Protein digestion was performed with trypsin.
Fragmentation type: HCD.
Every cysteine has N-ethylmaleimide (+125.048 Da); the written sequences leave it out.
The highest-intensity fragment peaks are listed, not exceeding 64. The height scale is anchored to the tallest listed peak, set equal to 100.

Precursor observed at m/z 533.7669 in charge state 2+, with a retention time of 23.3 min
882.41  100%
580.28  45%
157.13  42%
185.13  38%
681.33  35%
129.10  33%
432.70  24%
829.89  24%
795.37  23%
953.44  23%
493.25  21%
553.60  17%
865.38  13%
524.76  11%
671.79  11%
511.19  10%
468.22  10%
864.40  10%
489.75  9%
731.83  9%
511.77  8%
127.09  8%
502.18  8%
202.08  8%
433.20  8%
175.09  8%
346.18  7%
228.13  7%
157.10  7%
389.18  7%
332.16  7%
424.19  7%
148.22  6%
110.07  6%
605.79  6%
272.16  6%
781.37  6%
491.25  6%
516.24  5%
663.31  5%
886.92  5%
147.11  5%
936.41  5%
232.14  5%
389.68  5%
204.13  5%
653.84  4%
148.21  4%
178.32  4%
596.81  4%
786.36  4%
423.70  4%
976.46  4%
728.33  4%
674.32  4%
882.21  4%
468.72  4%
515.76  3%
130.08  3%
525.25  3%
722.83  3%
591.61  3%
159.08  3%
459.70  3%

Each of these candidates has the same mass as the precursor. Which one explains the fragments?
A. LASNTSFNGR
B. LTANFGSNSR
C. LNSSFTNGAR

A. A count of matched b and y ions gives 10 for A, 2 for B and 2 for C.

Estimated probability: 99%
Peak labels: a2 (157.13); internal AS (159.08); b2 (185.13); internal SN (202.08); y2 (232.14); b3 (272.16); y6-18^2 (332.16); y3 (346.18); y7-18^2 (389.18); y7-17^2 (389.68); y8-18^2 (432.70); y8-17^2 (433.20); y9-18^2 (468.22); y9-17^2 (468.72); y4 (493.25); p-18^2 (524.76); p-17^2 (525.25); y5 (580.28); y6-18 (663.31); y6 (681.33); y7 (795.37); y8-18 (864.40); y8-17 (865.38); y8 (882.41); y9-17 (936.41); y9 (953.44)